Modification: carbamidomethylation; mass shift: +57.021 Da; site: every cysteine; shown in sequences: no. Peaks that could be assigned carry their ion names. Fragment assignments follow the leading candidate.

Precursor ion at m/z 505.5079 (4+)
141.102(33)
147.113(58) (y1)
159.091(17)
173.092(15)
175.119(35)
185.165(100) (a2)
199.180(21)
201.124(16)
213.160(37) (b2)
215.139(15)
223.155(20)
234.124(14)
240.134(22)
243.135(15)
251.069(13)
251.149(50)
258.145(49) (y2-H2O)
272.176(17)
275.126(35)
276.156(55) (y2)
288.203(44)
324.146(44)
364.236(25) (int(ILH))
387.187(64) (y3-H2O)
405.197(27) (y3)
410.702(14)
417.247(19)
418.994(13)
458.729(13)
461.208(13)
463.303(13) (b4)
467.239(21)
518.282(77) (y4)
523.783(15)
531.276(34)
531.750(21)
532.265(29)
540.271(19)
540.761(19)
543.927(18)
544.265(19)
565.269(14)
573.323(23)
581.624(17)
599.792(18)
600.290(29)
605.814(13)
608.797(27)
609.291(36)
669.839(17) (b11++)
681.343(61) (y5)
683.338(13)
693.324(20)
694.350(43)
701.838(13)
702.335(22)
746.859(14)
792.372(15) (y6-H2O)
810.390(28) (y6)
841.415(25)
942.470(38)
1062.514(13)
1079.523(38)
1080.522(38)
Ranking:
1. VILHLKDDQM(+15.99)EYLEEK	confident
Chemical formula: C89H143N21O30S
Calculated monoisotopic mass: 2018.0030 Da
Explained intensity: 35%
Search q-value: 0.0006
Measured neutral mass: 2018.002 Da
Order not fixed by the main ion series: V1-I2, L3-H4, L5-M10

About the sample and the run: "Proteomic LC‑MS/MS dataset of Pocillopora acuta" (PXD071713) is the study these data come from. The specimen is from Pocillopora acuta. The proteins underwent trypsin digestion. Tandem mass spectra were obtained on Q Exactive HF by means of HCD fragmentation.